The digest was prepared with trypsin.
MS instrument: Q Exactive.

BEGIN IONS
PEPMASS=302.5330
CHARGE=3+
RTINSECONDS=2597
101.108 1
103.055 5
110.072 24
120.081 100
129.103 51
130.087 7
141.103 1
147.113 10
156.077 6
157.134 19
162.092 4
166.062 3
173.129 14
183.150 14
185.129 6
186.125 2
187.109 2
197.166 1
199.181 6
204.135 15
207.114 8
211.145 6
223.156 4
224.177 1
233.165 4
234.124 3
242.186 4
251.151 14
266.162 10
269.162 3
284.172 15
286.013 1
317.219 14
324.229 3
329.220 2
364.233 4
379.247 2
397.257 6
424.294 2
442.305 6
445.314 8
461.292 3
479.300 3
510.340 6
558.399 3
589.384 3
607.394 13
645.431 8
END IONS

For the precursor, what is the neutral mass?
M = (m/z − 1.00728) × 3 = 904.577 Da.

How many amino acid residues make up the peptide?
Its length is 8 residues.

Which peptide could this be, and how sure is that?
LFSLKIGK (confidence 0.99)

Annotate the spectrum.
Imm-K 101.11, Imm-F 120.08, y1-H2O 129.10, y1-NH3 130.09, y1 147.11, y2-H2O 186.13, y2-NH3 187.11, y2 204.14, a2 233.17, y3 317.22, internal SLK 329.22, internal SLKI 442.31, y4 445.31, y5 558.40, y6 645.43

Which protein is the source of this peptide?
Lipoprotein (TPHV1_70014, A0A0B7H2G2, Treponema phagedenis), residues 134 to 141.

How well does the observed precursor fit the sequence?
Theory gives m/z 302.5321; the error is then +2.8 ppm.

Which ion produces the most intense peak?
You are looking at Imm-F at m/z 120.081, which corresponds to the immonium ion of phenylalanine.

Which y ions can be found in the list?
y1, y2, y3, y4, y5 and y6.